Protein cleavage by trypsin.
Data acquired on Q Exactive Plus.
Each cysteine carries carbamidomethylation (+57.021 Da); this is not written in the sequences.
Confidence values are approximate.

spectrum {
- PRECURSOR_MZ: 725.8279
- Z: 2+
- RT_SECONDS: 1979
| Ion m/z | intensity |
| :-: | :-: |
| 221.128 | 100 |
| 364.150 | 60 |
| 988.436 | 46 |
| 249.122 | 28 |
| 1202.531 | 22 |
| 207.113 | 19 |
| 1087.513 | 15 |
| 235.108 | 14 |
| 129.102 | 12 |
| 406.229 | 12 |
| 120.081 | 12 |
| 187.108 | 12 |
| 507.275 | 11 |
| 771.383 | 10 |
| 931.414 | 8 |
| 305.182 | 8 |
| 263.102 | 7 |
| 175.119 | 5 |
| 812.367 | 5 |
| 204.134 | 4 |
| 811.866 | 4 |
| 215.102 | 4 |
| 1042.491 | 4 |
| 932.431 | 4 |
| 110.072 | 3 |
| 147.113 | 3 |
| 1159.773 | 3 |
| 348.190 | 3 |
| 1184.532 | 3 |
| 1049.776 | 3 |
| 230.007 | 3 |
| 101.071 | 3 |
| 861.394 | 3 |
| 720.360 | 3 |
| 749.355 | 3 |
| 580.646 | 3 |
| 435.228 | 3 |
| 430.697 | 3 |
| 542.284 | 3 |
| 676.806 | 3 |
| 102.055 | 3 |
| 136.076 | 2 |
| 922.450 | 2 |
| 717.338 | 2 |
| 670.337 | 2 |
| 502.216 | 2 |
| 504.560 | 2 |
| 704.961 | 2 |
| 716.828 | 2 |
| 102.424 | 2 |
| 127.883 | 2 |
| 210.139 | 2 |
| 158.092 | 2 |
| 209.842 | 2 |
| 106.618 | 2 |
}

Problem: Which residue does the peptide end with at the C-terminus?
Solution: Lysine, K.

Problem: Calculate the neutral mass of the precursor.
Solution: First m/z − 1.00728, then × 2: 1449.641 Da.

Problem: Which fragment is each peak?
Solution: immonium F = 120.081, y1-H2O = 129.102, immonium Y = 136.076, y1 = 147.113, y2-NH3 = 187.108, y2 = 204.134, int(DV) = 215.102, a2 = 221.128, int(FD-CO) = 235.108, b2 = 249.122, int(FD) = 263.102, y3 = 305.182, b3 = 364.150, y4 = 406.229, y5 = 507.275, y6 = 670.337, prec-H2O²⁺ = 716.828, y7 = 771.383, y8 = 931.414, y9 = 988.436, y10 = 1087.513, y11-H2O = 1184.532, y11 = 1202.531

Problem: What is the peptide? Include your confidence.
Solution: TFDVGCTYTTTGK, 99%

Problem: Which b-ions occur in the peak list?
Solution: b2 and b3.